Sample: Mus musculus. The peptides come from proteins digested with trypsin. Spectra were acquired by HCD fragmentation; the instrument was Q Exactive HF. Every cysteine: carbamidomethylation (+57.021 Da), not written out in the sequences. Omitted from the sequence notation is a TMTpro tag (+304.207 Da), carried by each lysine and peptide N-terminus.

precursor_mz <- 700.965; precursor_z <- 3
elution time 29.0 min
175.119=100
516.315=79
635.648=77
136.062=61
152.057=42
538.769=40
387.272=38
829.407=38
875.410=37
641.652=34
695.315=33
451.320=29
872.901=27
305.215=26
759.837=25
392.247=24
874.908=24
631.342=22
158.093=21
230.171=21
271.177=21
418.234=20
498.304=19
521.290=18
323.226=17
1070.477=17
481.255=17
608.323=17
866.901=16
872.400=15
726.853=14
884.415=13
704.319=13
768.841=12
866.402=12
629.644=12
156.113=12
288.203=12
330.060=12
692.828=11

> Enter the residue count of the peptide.
Number of residues: 15.

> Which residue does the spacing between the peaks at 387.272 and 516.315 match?
Difference 129.043, in line with glutamate (E) (residue mass 129.043).

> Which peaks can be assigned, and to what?
y(1)-NH3 158.093; y(1) 175.119; y(2)-NH3 271.177; y(2) 288.203; intact tag 305.215; y(3) 387.272; b(1) 392.247; b(5) 2+ 418.234; b(7)-H3PO4 2+ 481.255; y(4)-H2O 498.304; y(4) 516.315; b(2) 521.290; b(8)-H3PO4 2+ 538.769; b(3) 608.323; y(5) 631.342; y(7)-H3PO4 829.407

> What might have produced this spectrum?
{"SESARGS[Phospho]DS[Phospho]EDEVLR": "98%"}

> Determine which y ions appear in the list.
y1, y2, y3, y4 and y5.

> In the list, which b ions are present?
b1, b2, b3 and b5.

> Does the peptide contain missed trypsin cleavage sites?
The sequence shows 1: after R5.

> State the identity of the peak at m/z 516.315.
It is y(4) at m/z 516.315: the last 4 residues (EVLR), charge 1+.